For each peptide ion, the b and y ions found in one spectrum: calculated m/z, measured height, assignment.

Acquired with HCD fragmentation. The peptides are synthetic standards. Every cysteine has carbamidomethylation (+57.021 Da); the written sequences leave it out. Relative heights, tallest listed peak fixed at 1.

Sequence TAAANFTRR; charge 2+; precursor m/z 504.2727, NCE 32
m_z: 173.092; ab: 1.000; label: b2
m_z: 175.119; ab: 0.761; label: y1
m_z: 244.129; ab: 0.625; label: b3
m_z: 315.166; ab: 0.067; label: b4
m_z: 347.193; ab: 0.042; label: y5^2+
m_z: 382.712; ab: 0.139; label: y6^2+
m_z: 418.230; ab: 0.515; label: y7^2+
m_z: 432.268; ab: 0.082; label: y3
m_z: 453.749; ab: 0.398; label: y8^2+
m_z: 576.278; ab: 0.047; label: b6
m_z: 579.336; ab: 0.116; label: y4
m_z: 693.379; ab: 0.142; label: y5
m_z: 764.416; ab: 0.171; label: y6
m_z: 833.426; ab: 0.326; label: b8
m_z: 835.453; ab: 0.209; label: y7

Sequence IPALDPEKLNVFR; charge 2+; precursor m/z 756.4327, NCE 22
m_z: 175.119; ab: 0.089; label: y1
m_z: 211.144; ab: 0.087; label: b2
m_z: 282.181; ab: 0.142; label: b3
m_z: 322.187; ab: 0.024; label: y2
m_z: 395.265; ab: 0.078; label: b4
m_z: 501.790; ab: 0.052; label: y8^2+
m_z: 510.292; ab: 0.592; label: b5
m_z: 535.299; ab: 0.055; label: y4
m_z: 559.304; ab: 0.034; label: y9^2+
m_z: 615.846; ab: 0.097; label: y10^2+
m_z: 648.383; ab: 0.035; label: y5
m_z: 651.364; ab: 0.139; label: y11^2+
m_z: 699.891; ab: 1.000; label: y12^2+
m_z: 736.388; ab: 0.068; label: b7
m_z: 776.478; ab: 0.067; label: y6
m_z: 864.483; ab: 0.017; label: b8
m_z: 977.567; ab: 0.015; label: b9
m_z: 1002.573; ab: 0.498; label: y8
m_z: 1117.600; ab: 0.132; label: y9
m_z: 1230.684; ab: 0.025; label: y10
m_z: 1301.721; ab: 0.065; label: y11
m_z: 1337.746; ab: 0.020; label: b12

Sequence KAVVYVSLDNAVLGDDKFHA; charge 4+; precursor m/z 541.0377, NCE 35
m_z: 200.139; ab: 0.031; label: b2
m_z: 227.114; ab: 0.209; label: y2
m_z: 299.208; ab: 0.154; label: b3
m_z: 309.156; ab: 0.040; label: y5^2+
m_z: 330.708; ab: 0.022; label: b6^2+
m_z: 374.182; ab: 0.078; label: y3
m_z: 374.224; ab: 0.032; label: b7^2+
m_z: 395.180; ab: 0.066; label: y7^2+
m_z: 398.276; ab: 0.382; label: b4
m_z: 451.722; ab: 0.213; label: y8^2+
m_z: 501.248; ab: 0.170; label: y14^3+
m_z: 501.256; ab: 0.170; label: y9^2+
m_z: 536.775; ab: 0.113; label: y10^2+
m_z: 561.340; ab: 1.000; label: b5
m_z: 580.819; ab: 0.014; label: b11^2+
m_z: 593.796; ab: 0.102; label: y11^2+
m_z: 617.304; ab: 0.086; label: y5
m_z: 630.353; ab: 0.036; label: b12^2+
m_z: 651.310; ab: 0.261; label: y12^2+
m_z: 660.408; ab: 0.246; label: b6
m_z: 691.365; ab: 0.023; label: b19^3+
m_z: 707.852; ab: 0.099; label: y13^2+
m_z: 715.406; ab: 0.036; label: b14^2+
m_z: 732.331; ab: 0.053; label: y6
m_z: 747.440; ab: 0.150; label: b7
m_z: 751.368; ab: 0.193; label: y14^2+
m_z: 789.353; ab: 0.415; label: y7
m_z: 902.437; ab: 0.388; label: y8
m_z: 1001.505; ab: 0.145; label: y9
m_z: 1072.542; ab: 0.032; label: y10

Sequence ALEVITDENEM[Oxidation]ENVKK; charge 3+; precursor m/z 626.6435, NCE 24
m_z: 147.113; ab: 0.043; label: y1
m_z: 185.128; ab: 0.575; label: b2
m_z: 275.208; ab: 0.049; label: y2
m_z: 314.171; ab: 0.327; label: b3
m_z: 374.276; ab: 0.010; label: y3
m_z: 413.239; ab: 0.143; label: b4
m_z: 447.223; ab: 0.014; label: y7^2+
m_z: 488.319; ab: 0.011; label: y4
m_z: 526.324; ab: 0.024; label: b5
m_z: 568.766; ab: 0.092; label: y9^2+
m_z: 676.804; ab: 0.716; label: y11^2+
m_z: 733.346; ab: 0.808; label: y12^2+
m_z: 764.397; ab: 0.019; label: y6
m_z: 782.880; ab: 0.634; label: y13^2+
m_z: 847.401; ab: 1.000; label: y14^2+
m_z: 903.943; ab: 0.027; label: y15^2+
m_z: 1007.483; ab: 0.019; label: y8
m_z: 1136.525; ab: 0.018; label: y9
m_z: 1251.552; ab: 0.026; label: y10
m_z: 1352.600; ab: 0.038; label: y11

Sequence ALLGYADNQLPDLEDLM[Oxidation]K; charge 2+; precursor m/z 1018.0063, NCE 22
m_z: 147.113; ab: 0.045; label: y1
m_z: 185.128; ab: 0.048; label: b2
m_z: 294.148; ab: 0.075; label: y2
m_z: 298.213; ab: 0.036; label: b3
m_z: 355.234; ab: 0.056; label: b4
m_z: 407.232; ab: 0.050; label: y3
m_z: 518.297; ab: 0.123; label: b5
m_z: 522.259; ab: 0.173; label: y4
m_z: 589.334; ab: 0.108; label: b6
m_z: 651.302; ab: 0.109; label: y5
m_z: 704.361; ab: 0.067; label: b7
m_z: 759.361; ab: 0.008; label: y13^2+
m_z: 764.386; ab: 0.049; label: y6
m_z: 818.404; ab: 0.043; label: b8
m_z: 840.893; ab: 0.047; label: y14^2+
m_z: 869.404; ab: 0.144; label: y15^2+
m_z: 879.413; ab: 0.029; label: y7
m_z: 925.946; ab: 0.193; label: y16^2+
m_z: 946.463; ab: 0.170; label: b9
m_z: 976.466; ab: 1.000; label: y8
m_z: 982.488; ab: 0.012; label: y17^2+
m_z: 1059.547; ab: 0.415; label: b10
m_z: 1089.550; ab: 0.211; label: y9
m_z: 1156.600; ab: 0.007; label: b11
m_z: 1217.608; ab: 0.048; label: y10
m_z: 1271.627; ab: 0.017; label: b12
m_z: 1331.651; ab: 0.060; label: y11
m_z: 1384.711; ab: 0.029; label: b13
m_z: 1446.678; ab: 0.099; label: y12
m_z: 1513.753; ab: 0.034; label: b14
m_z: 1517.715; ab: 0.104; label: y13
m_z: 1628.780; ab: 0.012; label: b15
m_z: 1680.779; ab: 0.012; label: y14
m_z: 1737.800; ab: 0.022; label: y15
m_z: 1741.864; ab: 0.010; label: b16
m_z: 1850.884; ab: 0.003; label: y16
m_z: 1888.900; ab: 0.006; label: b17

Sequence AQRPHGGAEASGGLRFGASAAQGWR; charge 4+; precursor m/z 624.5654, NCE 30
m_z: 175.119; ab: 0.111; label: y1
m_z: 200.103; ab: 0.043; label: b2
m_z: 295.662; ab: 0.149; label: b5^2+
m_z: 324.172; ab: 0.150; label: b6^2+
m_z: 352.683; ab: 0.322; label: b7^2+
m_z: 356.204; ab: 0.122; label: b3
m_z: 388.196; ab: 0.432; label: y7^2+
m_z: 388.202; ab: 0.432; label: b8^2+
m_z: 418.220; ab: 0.072; label: y3
m_z: 440.570; ab: 0.048; label: y12^3+
m_z: 452.723; ab: 0.823; label: b9^2+
m_z: 482.583; ab: 0.051; label: b15^3+
m_z: 488.241; ab: 0.535; label: b10^2+
m_z: 531.757; ab: 0.163; label: b11^2+
m_z: 546.278; ab: 0.096; label: y4
m_z: 574.289; ab: 0.069; label: y17^3+
m_z: 574.292; ab: 0.069; label: b18^3+
m_z: 588.779; ab: 0.063; label: b13^2+
m_z: 590.316; ab: 0.199; label: b5
m_z: 603.303; ab: 0.081; label: b19^3+
m_z: 617.315; ab: 0.102; label: y5
m_z: 626.982; ab: 0.036; label: b20^3+
m_z: 660.352; ab: 0.086; label: y12^2+
m_z: 681.668; ab: 0.076; label: y21^3+
m_z: 688.353; ab: 0.087; label: y6
m_z: 688.863; ab: 0.115; label: y13^2+
m_z: 714.019; ab: 0.067; label: y22^3+
m_z: 717.373; ab: 0.602; label: y14^2+
m_z: 760.889; ab: 1.000; label: y15^2+
m_z: 766.053; ab: 0.135; label: y23^3+
m_z: 775.385; ab: 0.140; label: y7
m_z: 775.396; ab: 0.140; label: b8
m_z: 796.408; ab: 0.769; label: y16^2+
m_z: 796.906; ab: 0.647; label: b16^2+
m_z: 808.739; ab: 0.067; label: y24^3+
m_z: 860.929; ab: 0.379; label: y17^2+
m_z: 860.935; ab: 0.379; label: b18^2+
m_z: 896.448; ab: 0.126; label: y18^2+
m_z: 904.438; ab: 0.102; label: b9
m_z: 904.451; ab: 0.102; label: b19^2+
m_z: 924.959; ab: 0.138; label: y19^2+
m_z: 939.970; ab: 0.056; label: b20^2+
m_z: 953.469; ab: 0.217; label: y20^2+
m_z: 975.476; ab: 0.084; label: b10
m_z: 975.488; ab: 0.084; label: b21^2+

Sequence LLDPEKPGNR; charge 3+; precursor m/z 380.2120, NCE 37
m_z: 175.119; ab: 0.137; label: y1
m_z: 222.122; ab: 0.045; label: y4^2+
m_z: 227.175; ab: 0.033; label: b2
m_z: 286.169; ab: 0.020; label: y5^2+
m_z: 289.162; ab: 0.014; label: y2
m_z: 342.202; ab: 0.009; label: b3
m_z: 346.183; ab: 0.072; label: y3
m_z: 350.690; ab: 0.005; label: y6^2+
m_z: 397.226; ab: 0.009; label: b7^2+
m_z: 399.217; ab: 0.096; label: y7^2+
m_z: 443.236; ab: 1.000; label: y4
m_z: 456.730; ab: 0.006; label: y8^2+
m_z: 571.331; ab: 0.275; label: y5
m_z: 700.374; ab: 0.168; label: y6
m_z: 797.426; ab: 0.067; label: y7
m_z: 912.453; ab: 0.003; label: y8

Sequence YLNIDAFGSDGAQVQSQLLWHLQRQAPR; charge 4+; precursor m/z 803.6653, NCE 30
m_z: 175.119; ab: 0.129; label: y1
m_z: 272.172; ab: 0.057; label: y2
m_z: 277.155; ab: 0.391; label: b2
m_z: 391.198; ab: 0.496; label: b3
m_z: 434.759; ab: 0.031; label: y7^2+
m_z: 503.289; ab: 0.070; label: y8^2+
m_z: 504.282; ab: 0.087; label: b4
m_z: 596.328; ab: 0.123; label: y9^2+
m_z: 652.870; ab: 0.133; label: y10^2+
m_z: 690.346; ab: 0.088; label: b6
m_z: 709.412; ab: 0.195; label: y11^2+
m_z: 773.442; ab: 0.200; label: y12^2+
m_z: 792.416; ab: 0.036; label: y21^3+
m_z: 816.958; ab: 0.615; label: y13^2+
m_z: 837.414; ab: 0.050; label: b7
m_z: 841.439; ab: 0.083; label: y22^3+
m_z: 880.987; ab: 1.000; label: y14^2+
m_z: 903.460; ab: 0.064; label: y24^3+
m_z: 930.521; ab: 0.782; label: y15^2+
m_z: 994.550; ab: 0.564; label: y16^2+
m_z: 1030.069; ab: 0.108; label: y17^2+
m_z: 1058.580; ab: 0.429; label: y18^2+
m_z: 1116.093; ab: 0.202; label: y19^2+
m_z: 1153.516; ab: 0.045; label: b11
m_z: 1159.609; ab: 0.210; label: y20^2+
m_z: 1188.120; ab: 0.448; label: y21^2+
m_z: 1261.654; ab: 0.112; label: y22^2+
m_z: 1297.173; ab: 0.041; label: y23^2+
m_z: 1354.686; ab: 0.051; label: y24^2+

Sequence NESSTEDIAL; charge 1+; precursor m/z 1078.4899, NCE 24
m_z: 244.093; ab: 0.080; label: b2
m_z: 331.125; ab: 0.055; label: b3
m_z: 418.157; ab: 0.040; label: b4
m_z: 519.205; ab: 0.044; label: b5
m_z: 560.293; ab: 0.032; label: y5
m_z: 648.247; ab: 0.179; label: b6
m_z: 661.340; ab: 0.051; label: y6
m_z: 748.372; ab: 0.031; label: y7
m_z: 763.274; ab: 0.846; label: b7
m_z: 835.404; ab: 0.090; label: y8
m_z: 876.358; ab: 1.000; label: b8
m_z: 947.395; ab: 0.734; label: b9

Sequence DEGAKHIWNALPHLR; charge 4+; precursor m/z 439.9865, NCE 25
m_z: 175.119; ab: 0.028; label: y1
m_z: 213.135; ab: 0.017; label: y3^2+
m_z: 245.077; ab: 0.155; label: b2
m_z: 261.661; ab: 0.275; label: y4^2+
m_z: 288.203; ab: 0.062; label: y2
m_z: 302.098; ab: 0.031; label: b3
m_z: 318.203; ab: 0.020; label: y5^2+
m_z: 319.648; ab: 0.018; label: b6^2+
m_z: 336.191; ab: 0.004; label: y8^3+
m_z: 351.170; ab: 0.002; label: b9^3+
m_z: 353.722; ab: 0.011; label: y6^2+
m_z: 373.135; ab: 0.012; label: b4
m_z: 373.886; ab: 0.046; label: y9^3+
m_z: 374.849; ab: 0.004; label: b10^3+
m_z: 376.190; ab: 0.006; label: b7^2+
m_z: 410.743; ab: 0.052; label: y7^2+
m_z: 412.544; ab: 0.002; label: b11^3+
m_z: 419.572; ab: 0.012; label: y10^3+
m_z: 425.262; ab: 0.111; label: y3
m_z: 462.270; ab: 0.017; label: y11^3+
m_z: 469.230; ab: 0.025; label: b8^2+
m_z: 485.949; ab: 0.016; label: y12^3+
m_z: 490.581; ab: 0.009; label: b13^3+
m_z: 501.230; ab: 0.003; label: b5
m_z: 503.783; ab: 0.096; label: y8^2+
m_z: 504.956; ab: 0.409; label: y13^3+
m_z: 522.315; ab: 1.000; label: y4
m_z: 526.251; ab: 0.098; label: b9^2+
m_z: 547.971; ab: 0.022; label: y14^3+
m_z: 560.325; ab: 0.024; label: y9^2+
m_z: 561.770; ab: 0.236; label: b10^2+
m_z: 618.312; ab: 0.034; label: b11^2+
m_z: 628.854; ab: 0.031; label: y10^2+
m_z: 635.399; ab: 0.049; label: y5
m_z: 638.289; ab: 0.052; label: b6
m_z: 666.838; ab: 0.005; label: b12^2+
m_z: 692.902; ab: 0.005; label: y11^2+
m_z: 706.436; ab: 0.045; label: y6
m_z: 728.420; ab: 0.002; label: y12^2+
m_z: 751.373; ab: 0.024; label: b7
m_z: 756.931; ab: 0.002; label: y13^2+
m_z: 820.479; ab: 0.034; label: y7
m_z: 937.453; ab: 0.004; label: b8
m_z: 1006.558; ab: 0.007; label: y8
m_z: 1122.533; ab: 0.003; label: b10

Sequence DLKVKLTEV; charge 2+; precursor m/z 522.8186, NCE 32
m_z: 118.086; ab: 0.388; label: y1
m_z: 229.118; ab: 1.000; label: b2
m_z: 247.129; ab: 0.111; label: y2
m_z: 348.177; ab: 0.068; label: y3
m_z: 357.213; ab: 0.119; label: b3
m_z: 399.758; ab: 0.150; label: b7^2+
m_z: 408.763; ab: 0.351; label: y7^2+
m_z: 456.282; ab: 0.323; label: b4
m_z: 461.261; ab: 0.102; label: y4
m_z: 464.279; ab: 0.135; label: b8^2+
m_z: 465.305; ab: 0.343; label: y8^2+
m_z: 589.356; ab: 0.316; label: y5
m_z: 688.424; ab: 0.635; label: y6
m_z: 697.461; ab: 0.086; label: b6
m_z: 798.508; ab: 0.221; label: b7
m_z: 816.519; ab: 0.444; label: y7

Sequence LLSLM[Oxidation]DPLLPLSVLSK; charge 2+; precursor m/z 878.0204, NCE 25
m_z: 227.175; ab: 0.083; label: b2
m_z: 234.145; ab: 0.129; label: y2
m_z: 314.207; ab: 0.101; label: b3
m_z: 347.229; ab: 0.468; label: y3
m_z: 533.329; ab: 0.129; label: y5
m_z: 574.327; ab: 0.093; label: b5
m_z: 689.354; ab: 0.333; label: b6
m_z: 721.420; ab: 0.098; label: y13^2+
m_z: 743.466; ab: 1.000; label: y7
m_z: 764.936; ab: 0.340; label: y14^2+
m_z: 786.407; ab: 0.102; label: b7
m_z: 856.550; ab: 0.132; label: y8
m_z: 899.491; ab: 0.136; label: b8
m_z: 1012.575; ab: 0.460; label: b9
m_z: 1066.687; ab: 0.636; label: y10
m_z: 1181.714; ab: 0.351; label: y11
m_z: 1328.749; ab: 0.219; label: y12
m_z: 1408.812; ab: 0.107; label: b13
m_z: 1521.896; ab: 0.073; label: b14
m_z: 1528.865; ab: 0.135; label: y14

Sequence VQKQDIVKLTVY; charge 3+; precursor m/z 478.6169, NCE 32
m_z: 182.081; ab: 1.000; label: y1
m_z: 228.134; ab: 0.253; label: b2
m_z: 281.150; ab: 0.055; label: y2
m_z: 300.161; ab: 0.055; label: b5^2+
m_z: 356.229; ab: 0.032; label: b3
m_z: 356.703; ab: 0.013; label: b6^2+
m_z: 470.285; ab: 0.068; label: b8^2+
m_z: 484.288; ab: 0.061; label: b4
m_z: 526.827; ab: 0.038; label: b9^2+
m_z: 577.351; ab: 0.105; label: b10^2+
m_z: 599.315; ab: 0.165; label: b5
m_z: 603.858; ab: 0.044; label: y10^2+
m_z: 623.376; ab: 0.076; label: y5
m_z: 626.885; ab: 0.025; label: b11^2+
m_z: 667.888; ab: 0.013; label: y11^2+
m_z: 712.399; ab: 0.132; label: b6
m_z: 722.445; ab: 0.071; label: y6
m_z: 811.467; ab: 0.166; label: b7
m_z: 835.529; ab: 0.011; label: y7
m_z: 939.562; ab: 0.046; label: b8
m_z: 1052.646; ab: 0.016; label: b9
m_z: 1153.694; ab: 0.020; label: b10

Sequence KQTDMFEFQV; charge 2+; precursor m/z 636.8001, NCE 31
m_z: 118.086; ab: 0.090; label: y1
m_z: 246.145; ab: 0.198; label: y2
m_z: 257.161; ab: 0.047; label: b2
m_z: 358.208; ab: 0.049; label: b3
m_z: 393.213; ab: 0.063; label: y3
m_z: 440.697; ab: 0.065; label: b7^2+
m_z: 473.235; ab: 0.086; label: b4
m_z: 604.276; ab: 0.272; label: b5
m_z: 751.344; ab: 0.336; label: b6
m_z: 880.387; ab: 1.000; label: b7
m_z: 1027.455; ab: 0.242; label: b8
m_z: 1155.514; ab: 0.079; label: b9